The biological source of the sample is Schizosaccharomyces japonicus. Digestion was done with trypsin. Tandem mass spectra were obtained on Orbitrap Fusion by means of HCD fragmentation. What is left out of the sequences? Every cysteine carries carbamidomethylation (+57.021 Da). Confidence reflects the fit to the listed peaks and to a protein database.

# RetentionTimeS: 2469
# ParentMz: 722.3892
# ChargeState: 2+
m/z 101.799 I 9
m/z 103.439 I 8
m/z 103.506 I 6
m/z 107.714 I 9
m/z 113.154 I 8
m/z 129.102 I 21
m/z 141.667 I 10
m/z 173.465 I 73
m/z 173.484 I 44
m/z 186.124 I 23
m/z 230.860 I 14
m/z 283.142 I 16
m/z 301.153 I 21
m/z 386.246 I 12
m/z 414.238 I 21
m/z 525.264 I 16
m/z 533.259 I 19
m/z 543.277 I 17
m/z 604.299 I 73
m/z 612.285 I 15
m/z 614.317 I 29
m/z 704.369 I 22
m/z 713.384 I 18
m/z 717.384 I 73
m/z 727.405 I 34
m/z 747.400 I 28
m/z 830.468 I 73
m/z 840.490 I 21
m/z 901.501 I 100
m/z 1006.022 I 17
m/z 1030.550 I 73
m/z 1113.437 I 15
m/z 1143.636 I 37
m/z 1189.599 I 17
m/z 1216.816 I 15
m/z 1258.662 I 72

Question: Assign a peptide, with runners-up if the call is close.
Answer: GKDLEALIAEGAEK
Confidence in the match: 99%
Other contenders: none close

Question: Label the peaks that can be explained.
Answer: 129.102 = y1-H2O | 186.124 = b2 | 283.142 = b3-H2O | 301.153 = b3 | 414.238 = b4 | 525.264 = b5-H2O | 533.259 = y5 | 543.277 = b5 | 604.299 = y6 | 614.317 = b6 | 713.384 = prec-H2O(2+) | 717.384 = y7 | 727.405 = b7 | 830.468 = y8 | 840.490 = b8 | 901.501 = y9 | 1030.550 = y10 | 1143.636 = y11 | 1258.662 = y12

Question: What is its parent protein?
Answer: 60S acidic ribosomal protein P2B subunit (rpp202, B6JZT8), residues 48 to 61.

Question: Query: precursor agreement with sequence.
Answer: The theoretical m/z is 722.3881, which gives an error of +1.5 ppm.